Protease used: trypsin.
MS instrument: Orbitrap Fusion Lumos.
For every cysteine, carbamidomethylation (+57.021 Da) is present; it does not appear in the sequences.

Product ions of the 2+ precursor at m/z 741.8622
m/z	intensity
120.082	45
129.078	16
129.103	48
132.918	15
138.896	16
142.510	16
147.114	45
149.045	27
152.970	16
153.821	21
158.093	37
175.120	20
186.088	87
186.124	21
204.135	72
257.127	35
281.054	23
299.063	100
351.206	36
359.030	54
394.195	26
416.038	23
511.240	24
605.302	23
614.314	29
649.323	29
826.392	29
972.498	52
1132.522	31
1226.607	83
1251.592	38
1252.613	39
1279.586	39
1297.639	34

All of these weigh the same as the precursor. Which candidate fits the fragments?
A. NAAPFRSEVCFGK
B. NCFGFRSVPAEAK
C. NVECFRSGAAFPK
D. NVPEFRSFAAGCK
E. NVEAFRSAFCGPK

A

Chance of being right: 0.99
Ion assignments: y1 147.114; y2 204.135; y3 351.206; y4 511.240; y7 826.392; y10 1226.607; y11 1297.639; y11^2 649.323; b2 186.088; b3 257.127; b9 972.498; b10 1132.522; b11 1279.586; y1-18 129.103; y2-18 186.124; y10-17^2 605.302; a2 158.093; imm(F) 120.082